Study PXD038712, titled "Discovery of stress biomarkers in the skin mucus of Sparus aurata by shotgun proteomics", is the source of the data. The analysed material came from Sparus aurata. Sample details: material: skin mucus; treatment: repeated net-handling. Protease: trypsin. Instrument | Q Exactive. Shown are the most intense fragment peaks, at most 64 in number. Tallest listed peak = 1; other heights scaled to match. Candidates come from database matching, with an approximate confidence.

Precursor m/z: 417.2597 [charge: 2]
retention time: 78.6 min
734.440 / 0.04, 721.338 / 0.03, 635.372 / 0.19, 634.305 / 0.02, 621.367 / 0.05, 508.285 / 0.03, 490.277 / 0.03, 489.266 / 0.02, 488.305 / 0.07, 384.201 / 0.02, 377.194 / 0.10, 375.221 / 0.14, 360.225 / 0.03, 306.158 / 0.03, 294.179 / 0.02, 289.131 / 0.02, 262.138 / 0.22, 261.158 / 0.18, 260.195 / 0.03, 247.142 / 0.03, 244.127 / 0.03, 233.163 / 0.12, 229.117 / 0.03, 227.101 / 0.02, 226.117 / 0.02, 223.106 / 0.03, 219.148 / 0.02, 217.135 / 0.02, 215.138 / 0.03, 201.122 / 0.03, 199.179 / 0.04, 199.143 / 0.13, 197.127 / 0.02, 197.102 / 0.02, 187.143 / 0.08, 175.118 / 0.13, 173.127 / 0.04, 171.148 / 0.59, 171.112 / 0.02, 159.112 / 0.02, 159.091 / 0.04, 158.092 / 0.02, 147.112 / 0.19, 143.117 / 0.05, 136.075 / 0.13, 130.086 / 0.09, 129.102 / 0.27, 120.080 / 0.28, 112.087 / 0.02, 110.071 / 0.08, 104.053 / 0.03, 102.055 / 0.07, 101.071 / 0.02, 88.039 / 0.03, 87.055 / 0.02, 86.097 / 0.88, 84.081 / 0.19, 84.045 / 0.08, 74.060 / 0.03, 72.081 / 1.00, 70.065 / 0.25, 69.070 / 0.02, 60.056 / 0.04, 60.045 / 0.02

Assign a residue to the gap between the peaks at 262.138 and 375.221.
The peaks are 113.083 apart, matching leucine or isoleucine (L/I) with residue mass 113.084.

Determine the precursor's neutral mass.
832.505 Da, where the mass equals 2 times (m/z − 1.00728).

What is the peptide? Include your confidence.
VVFLIDK [99%]

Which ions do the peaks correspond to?
* 147.11 = y1 +K
* 262.14 = y2 +D
* 375.22 = y3 +I
* 488.31 = y4 +L
* 635.37 = y5 +F
* 734.44 = y6 +V
* 199.14 = b2 +VV
* 129.10 = y1-H2O
* 130.09 = y1-NH3
* 244.13 = y2-H2O
* 171.15 = a2
* 201.12 = int(ID-CO)
* 219.15 = int(VF-CO)
* 229.12 = int(ID)
* 233.16 = int(FL-CO)
* 247.14 = int(VF)
* 261.16 = int(FL)
* 360.23 = int(VFL)
* 489.27 = int(FLID)
* 72.08 = imm. V
* 84.08 = imm. K-NH3
* 86.10 = imm. L/I
* 88.04 = imm. D
* 120.08 = imm. F

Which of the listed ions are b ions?
b2.

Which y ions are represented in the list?
y1, y2, y3, y4, y5 and y6.

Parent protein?
Interferon-induced GTP-binding protein Mx (Mx3, C0L0J3), residues 335 to 341; the same sequence is also encoded elsewhere (other genes: 1).